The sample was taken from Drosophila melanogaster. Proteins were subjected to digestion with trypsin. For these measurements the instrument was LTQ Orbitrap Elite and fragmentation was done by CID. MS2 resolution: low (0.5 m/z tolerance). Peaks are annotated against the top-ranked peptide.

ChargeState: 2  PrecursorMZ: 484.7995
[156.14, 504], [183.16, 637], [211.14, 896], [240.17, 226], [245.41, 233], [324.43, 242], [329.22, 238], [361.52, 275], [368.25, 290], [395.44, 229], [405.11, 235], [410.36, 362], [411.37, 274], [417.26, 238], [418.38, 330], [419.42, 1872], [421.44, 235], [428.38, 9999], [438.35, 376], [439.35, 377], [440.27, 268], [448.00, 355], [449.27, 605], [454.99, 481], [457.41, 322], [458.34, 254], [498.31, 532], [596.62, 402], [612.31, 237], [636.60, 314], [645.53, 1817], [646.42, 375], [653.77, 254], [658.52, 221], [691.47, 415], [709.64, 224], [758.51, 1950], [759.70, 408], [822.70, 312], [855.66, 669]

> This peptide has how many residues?
The peptide has 8 residues.

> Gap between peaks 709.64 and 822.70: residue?
Observed 113.06, residue mass 113.08, matched to leucine or isoleucine (L/I).

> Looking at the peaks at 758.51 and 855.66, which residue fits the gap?
Gap of 97.15 observed, consistent with residue mass 97.05 for proline (P).

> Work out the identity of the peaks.
428.38,y7^2
758.51,y6
419.42,y7-18^2
645.53,y5
211.14,b2
855.66,y7
183.16,a2
498.31,y4
691.47,b6-18
759.70,y6 isotope
646.42,y5 isotope
822.70,b7
361.52,y3
324.43,b3
709.64,b6

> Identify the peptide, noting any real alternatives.
LPLFHTLK (99%)

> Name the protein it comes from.
Cyclin-dependent kinase 12 (Cdk12, Q9VP22), residues 1044 to 1051.